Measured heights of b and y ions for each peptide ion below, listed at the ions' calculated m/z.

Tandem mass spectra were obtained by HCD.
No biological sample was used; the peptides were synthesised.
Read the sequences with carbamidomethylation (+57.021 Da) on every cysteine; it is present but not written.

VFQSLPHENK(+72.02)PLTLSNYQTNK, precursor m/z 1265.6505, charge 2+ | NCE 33
247.1441 29 b2
261.1557 45 y2
362.2034 54 y3
375.2027 25 b3
462.2347 40 b4
490.2620 45 y4
653.3253 32 y5
767.3682 41 y6
809.4304 30 b7
854.4003 55 y7
1052.5160 35 b9
1068.5320 37 y9
1252.6321 71 b10
1278.6688 100 y11

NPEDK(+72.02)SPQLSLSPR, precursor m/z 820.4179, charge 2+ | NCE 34
175.1190 100 y1
212.1030 6 b2
272.1717 11 y2
341.1456 6 b3
359.2037 8 y3
559.3198 10 y5
656.2886 9 b5
897.5153 48 y8
984.5472 36 y9
1168.5481 6 b10
1184.6633 16 y10
1299.6903 17 y11
1428.7329 5 y12
1465.7169 19 b13

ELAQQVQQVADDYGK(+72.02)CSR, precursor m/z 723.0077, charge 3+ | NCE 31
175.1190 78 y1
243.1339 45 b2
262.1510 56 y2
311.6525 6 y4^2
314.1711 100 b3
340.1632 29 y5^2
570.2882 80 b5
669.3566 94 b6
679.3192 39 y5
685.8039 26 y11^2
797.4152 50 b7
842.3825 3 y6
925.4738 68 b8
962.9445 1 y16^2
1019.4866 7 y17^2
1024.5422 10 b9
1545.7180 7 b14

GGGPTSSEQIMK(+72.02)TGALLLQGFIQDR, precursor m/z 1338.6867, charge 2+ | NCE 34
175.1190 48 y1
290.1459 8 y2
370.1721 9 b5
418.2045 23 y3
457.2041 13 b6
531.2885 18 y4
678.3569 13 y5
735.3784 60 y6
863.4370 44 y7
914.4214 19 b10
976.5211 46 y8
1089.6051 61 y9
1202.6892 43 y10
1273.7263 17 y11
1330.7478 100 y12
1431.7954 93 y13
1631.9115 58 y14
1762.9520 69 y15
1876.0361 20 y16

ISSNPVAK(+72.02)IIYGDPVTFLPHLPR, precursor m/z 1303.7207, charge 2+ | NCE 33
175.1190 4 y1
201.1234 3 b2
272.1717 10 y2
402.1983 5 b4
499.2511 4 b5
522.3147 1 y4
598.3195 2 b6
619.3674 33 y5
669.3566 4 b7
732.4515 7 y6
869.4727 9 b8
879.5200 4 y7
980.5676 4 y8
982.5568 5 b9
1103.1251 2 y19^2
1176.6888 100 y10
1291.7157 8 y11
1348.7372 24 y12
1511.8005 27 y13
1624.8846 34 y14
1737.9686 17 y15
1938.0847 9 y16

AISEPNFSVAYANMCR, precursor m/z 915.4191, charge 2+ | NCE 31
175.1190 100 y1
185.1284 35 b2
272.1605 33 b3
335.1496 9 y2
401.2031 14 b4
466.1901 12 y3
498.2558 3 b5
536.2391 21 y9^2
580.2330 8 y4
612.2988 1 b6
651.2701 18 y5
759.3672 4 b7
814.3334 46 y6
823.3585 4 y14^2
879.9005 1 y15^2
885.3705 47 y7
984.4390 21 y8
1071.4711 40 y9
1179.5681 2 b11
1218.5394 9 y10
1332.5824 6 y11
1429.6351 43 y12
1645.7097 1 y14

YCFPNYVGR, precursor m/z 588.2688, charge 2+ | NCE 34
175.1190 7 y1
232.1404 5 y2
324.1013 30 b2
331.2088 4 y3
353.1876 11 y6^2
426.7218 2 y7^2
471.1697 1 b3
494.2722 6 y4
608.3151 10 y5
705.3679 100 y6
852.4363 60 y7
1012.4669 11 y8

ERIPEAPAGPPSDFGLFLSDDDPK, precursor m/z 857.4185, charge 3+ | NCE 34
147.1128 19 y1
244.1656 74 y2
286.1510 13 b2
359.1925 7 y3
397.2138 8 b7^2
399.2350 7 b3
461.2431 6 b9^2
589.2464 7 y5
625.3304 17 b5
676.2784 24 y6
696.3675 40 b6
789.3625 17 y7
825.3883 17 y15^2
864.4574 21 b8
921.4789 100 b9
936.4309 20 y8
1018.5316 6 b10
1106.5315 18 b21^2
1106.5364 18 y10
1115.5844 95 b11
1317.6433 13 b13
1521.7333 7 b15
1552.7166 11 y14

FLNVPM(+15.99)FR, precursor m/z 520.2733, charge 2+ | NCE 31
175.1190 16 y1
261.1598 54 b2
283.6414 5 y4^2
322.1874 2 y2
333.1756 1 y5^2
375.2027 51 b3
474.2711 3 b4
566.2755 100 y4
571.3239 1 b5
665.3439 17 y5
779.3868 66 y6
865.4277 1 b7
892.4709 7 y7

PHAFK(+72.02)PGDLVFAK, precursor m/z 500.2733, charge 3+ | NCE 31
147.1128 30 y1
183.1128 4 y3^2
218.1499 24 y2
235.1190 100 b2
306.1561 41 b3
327.1739 18 b5^2
365.2183 48 y3
375.7003 6 b6^2
404.2110 7 b7^2
423.7396 52 y8^2
453.2245 37 b4
461.7245 5 b8^2
464.2867 30 y4
518.2665 1 b9^2
523.7977 2 y9^2
577.3708 24 y5
653.3406 45 b5
692.3978 17 y6
701.3799 4 y12^2
749.4192 27 y7
807.4148 2 b7
846.4720 73 y8
922.4418 3 b8
1035.5258 2 b9
1046.5880 1 y9
1134.5942 1 b10

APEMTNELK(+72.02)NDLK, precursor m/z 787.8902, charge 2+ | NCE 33
147.1128 47 y1
169.0972 56 b2
260.1969 44 y2
298.1397 84 b3
375.2238 14 y3
429.1802 14 b4
489.2667 45 y4
530.2279 7 b5
689.3828 55 y5
752.3716 35 y12^2
773.3134 9 b7
802.4669 53 y6
931.5095 58 y7
1045.5524 63 y8
1146.6001 100 y9
1200.5565 10 b10
1277.6406 70 y10
1315.5835 11 b11
1406.6832 45 y11

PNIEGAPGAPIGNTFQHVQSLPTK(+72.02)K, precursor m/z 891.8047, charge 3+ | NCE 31
147.1128 25 y1
212.1030 100 b2
325.1870 34 b3
347.2289 17 y2
448.2766 6 y3
454.2296 26 b4
511.2511 6 b5
545.3293 57 y4
555.3193 15 y9^2
582.2882 29 b6
619.3486 1 y10^2
658.4134 7 y5
679.3409 3 b7
736.3624 3 b8
745.4454 8 y6
800.4281 2 y13^2
807.3995 8 b9
828.9388 7 y14^2
851.4208 3 b17^2
873.5040 9 y7
885.4809 2 y15^2
904.4523 1 b10
934.0073 42 y16^2
964.9843 6 b19^2
969.5258 3 y17^2
972.5724 8 y8
998.0366 3 y18^2
1008.5003 4 b20^2
1017.5364 4 b11
1046.5629 68 y19^2
1065.0424 2 b21^2
1074.5579 1 b12
1082.0814 4 y20^2
1109.6313 6 y9
1110.5922 15 y21^2
1175.1135 3 y22^2
1231.6555 2 y23^2
1237.6899 2 y10
1384.7583 4 y11
1436.7168 3 b15
1564.7754 1 b16
1599.8489 1 y13
1656.8704 6 y14
1867.0072 3 y16

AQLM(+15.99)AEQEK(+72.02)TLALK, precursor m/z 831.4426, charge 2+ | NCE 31
147.1128 30 y1
200.1030 100 b2
260.1969 22 y2
313.1870 33 b3
331.2340 24 y3
444.3181 13 y4
460.2224 19 b4
501.7951 1 y8^2
531.2595 6 b5
545.3657 18 y5
559.2634 2 b9^2
601.8350 1 y10^2
609.7872 1 b10^2
660.3021 4 b6
675.3527 6 y11^2
731.8947 9 y12^2
745.4818 13 y6
758.3898 1 b13^2
788.3607 1 b7
874.5244 8 y7
1002.5830 20 y8
1131.6256 26 y9
1202.6627 45 y10
1331.6511 1 b11
1349.6981 15 y11
1462.7821 11 y12
1515.7723 1 b13